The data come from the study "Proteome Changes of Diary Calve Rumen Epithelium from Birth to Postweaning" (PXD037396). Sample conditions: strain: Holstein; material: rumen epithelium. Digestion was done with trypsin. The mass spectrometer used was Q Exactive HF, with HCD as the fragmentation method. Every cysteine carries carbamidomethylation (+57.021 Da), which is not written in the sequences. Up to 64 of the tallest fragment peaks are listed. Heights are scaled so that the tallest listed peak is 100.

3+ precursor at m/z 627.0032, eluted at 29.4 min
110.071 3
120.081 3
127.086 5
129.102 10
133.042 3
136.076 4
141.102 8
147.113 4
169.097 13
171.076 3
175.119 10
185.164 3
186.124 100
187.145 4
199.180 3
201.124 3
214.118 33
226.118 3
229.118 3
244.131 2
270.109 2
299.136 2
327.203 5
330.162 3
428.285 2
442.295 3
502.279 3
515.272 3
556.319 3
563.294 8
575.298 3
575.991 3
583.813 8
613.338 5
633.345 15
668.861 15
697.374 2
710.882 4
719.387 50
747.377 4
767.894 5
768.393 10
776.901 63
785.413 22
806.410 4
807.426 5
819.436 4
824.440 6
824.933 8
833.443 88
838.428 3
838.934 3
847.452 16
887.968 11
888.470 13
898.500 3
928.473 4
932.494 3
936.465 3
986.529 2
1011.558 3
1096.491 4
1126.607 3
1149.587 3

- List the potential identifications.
  NVLDTAVYRPHGPNLGR
Match confidence: 0.99

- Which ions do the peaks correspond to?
  m/z 175.119: y1
m/z 556.319: y5
m/z 613.338: y6
m/z 847.452: y8
m/z 502.279: y9++
m/z 583.813: y10++
m/z 633.345: y11++
m/z 668.861: y12++
m/z 719.387: y13++
m/z 776.901: y14++
m/z 833.443: y15++
m/z 214.118: b2
m/z 327.203: b3
m/z 767.894: b14++
m/z 824.440: b15++
m/z 986.529: y9-NH3
m/z 1149.587: y10-NH3
m/z 575.298: y10-NH3++
m/z 768.393: y14-NH3++
m/z 824.933: y15-NH3++
m/z 186.124: a2
m/z 201.124: int LD-CO
m/z 229.118: int LD
m/z 110.071: immonium H
m/z 136.076: immonium Y